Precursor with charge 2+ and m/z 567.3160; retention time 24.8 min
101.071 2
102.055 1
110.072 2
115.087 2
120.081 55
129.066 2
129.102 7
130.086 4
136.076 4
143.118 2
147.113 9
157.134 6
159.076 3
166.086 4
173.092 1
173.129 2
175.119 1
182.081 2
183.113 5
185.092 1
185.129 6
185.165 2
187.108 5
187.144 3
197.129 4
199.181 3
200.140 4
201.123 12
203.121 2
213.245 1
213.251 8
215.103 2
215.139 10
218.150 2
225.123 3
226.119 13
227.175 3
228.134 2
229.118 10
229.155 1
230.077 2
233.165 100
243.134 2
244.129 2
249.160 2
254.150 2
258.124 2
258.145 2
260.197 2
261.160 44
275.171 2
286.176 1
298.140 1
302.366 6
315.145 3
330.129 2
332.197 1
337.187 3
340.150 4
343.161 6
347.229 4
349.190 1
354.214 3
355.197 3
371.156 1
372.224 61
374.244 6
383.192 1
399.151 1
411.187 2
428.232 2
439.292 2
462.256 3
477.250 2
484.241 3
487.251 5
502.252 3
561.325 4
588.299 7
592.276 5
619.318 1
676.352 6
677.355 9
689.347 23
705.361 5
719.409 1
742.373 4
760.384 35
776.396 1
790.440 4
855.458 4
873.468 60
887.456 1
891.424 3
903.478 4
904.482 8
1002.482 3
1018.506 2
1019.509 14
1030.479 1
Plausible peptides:
* FILATTDPQK	very strong
Molecular formula: C52H84N12O16
Monoisotopic mass: 1132.6128 Da
Intensity explained: 66%
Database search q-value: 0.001
Source protein: DNA polymerase III subunit gamma/tau (dnaX, A0AAP3MBR0)
Protein positions: 152-161
Organism: Legionella pneumophila
Precursor neutral mass: 1132.617 Da
Residues whose order the peaks leave open: F1-I2
Assignments: 101.07 (immonium Q), 120.08 (immonium F), 129.10 (y1-H2O+), 130.09 (y1-NH3+), 147.11 (y1+), 157.13 (internal LA-CO), 173.09 (internal AT), 185.13 (internal LA), 199.18 (internal IL-CO), 226.12 (internal PQ), 227.18 (internal IL), 233.17 (a2+), 258.15 (y2-NH3+), 261.16 (b2+), 275.17 (y2+), 286.18 (internal LAT), 354.21 (y3-H2O+), 355.20 (y3-NH3+), 372.22 (y3+), 374.24 (b3+), 428.23 (y8-H2O++), 487.25 (y4+), 588.30 (y5+), 689.35 (y6+), 742.37 (y7-H2O+), 760.38 (y7+), 855.46 (y8-H2O+), 873.47 (y8+)

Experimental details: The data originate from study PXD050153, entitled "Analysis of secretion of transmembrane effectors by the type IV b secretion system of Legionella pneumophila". Material from Legionella pneumophila was analysed. The peptides come from proteins digested with trypsin. Peptides were fragmented with HCD and the spectra were recorded on Q Exactive.